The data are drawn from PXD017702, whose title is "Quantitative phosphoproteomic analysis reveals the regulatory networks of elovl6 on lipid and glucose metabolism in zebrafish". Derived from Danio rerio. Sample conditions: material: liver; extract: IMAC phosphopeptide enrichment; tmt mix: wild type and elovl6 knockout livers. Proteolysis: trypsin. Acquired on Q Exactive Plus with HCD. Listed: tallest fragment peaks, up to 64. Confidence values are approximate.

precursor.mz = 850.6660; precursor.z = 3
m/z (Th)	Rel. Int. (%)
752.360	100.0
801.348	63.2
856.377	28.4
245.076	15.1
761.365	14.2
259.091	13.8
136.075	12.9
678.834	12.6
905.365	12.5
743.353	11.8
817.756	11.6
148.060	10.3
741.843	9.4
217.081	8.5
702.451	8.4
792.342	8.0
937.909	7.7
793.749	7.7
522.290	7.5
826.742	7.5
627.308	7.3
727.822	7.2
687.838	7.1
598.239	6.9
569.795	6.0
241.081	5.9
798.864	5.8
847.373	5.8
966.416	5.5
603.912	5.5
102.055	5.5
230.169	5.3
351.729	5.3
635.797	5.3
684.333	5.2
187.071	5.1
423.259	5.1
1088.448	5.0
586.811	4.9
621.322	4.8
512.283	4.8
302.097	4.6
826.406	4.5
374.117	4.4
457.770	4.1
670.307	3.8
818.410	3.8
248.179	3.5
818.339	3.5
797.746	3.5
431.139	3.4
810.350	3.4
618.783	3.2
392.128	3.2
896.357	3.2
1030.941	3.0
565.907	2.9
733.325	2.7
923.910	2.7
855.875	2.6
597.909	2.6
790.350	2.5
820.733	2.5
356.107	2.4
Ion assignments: [(148.060, "y1"), (392.128, "y3"), (702.451, "b2"), (351.729, "b2(2+)"), (618.783, "b6(2+)"), (733.325, "b8(2+)"), (905.365, "b11(2+)"), (259.091, "y2-H2O"), (374.117, "y3-H2O"), (512.283, "b5-H3PO4(2+)"), (569.795, "b6-H3PO4(2+)"), (627.308, "b7-H3PO4(2+)"), (684.333, "b8-H3PO4(2+)"), (741.843, "b9-H3PO4(2+)"), (798.864, "b10-H3PO4(2+)"), (856.377, "b11-H3PO4(2+)"), (896.357, "b11-H2O(2+)"), (937.909, "b12-H3PO4(2+)"), (966.416, "b13-H3PO4(2+)"), (1030.941, "b14-H3PO4(2+)"), (1088.448, "b15-H3PO4(2+)"), (302.097, "internal GED"), (431.139, "internal GEDE"), (102.055, "imm. E"), (136.075, "imm. Y"), (230.169, "whole tag")]
Putative IDs:
  (+229.16)-K(+229.16)DHS(+79.97)DDDNDNDYGEDEE | almost certain, 99%
Mods: a TMT 6/10/11-plex tag on the N-terminus, a TMT 6/10/11-plex tag on K1 and phosphorylation on S4; Chemical formula: C93[13C]8H147N24[15N]2O49P; Precursor mass error: +0.2 ppm; Matched intensity: 33%; Bond coverage: 6 of 16; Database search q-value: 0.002; Protein: Nuclear ubiquitous casein and cyclin-dependent kinase substrate 1b (nucks1b, A6H8R5); Organism: Danio rerio; Neutral mass: 2548.976 Da; Peptide ends: one end was not made by the enzyme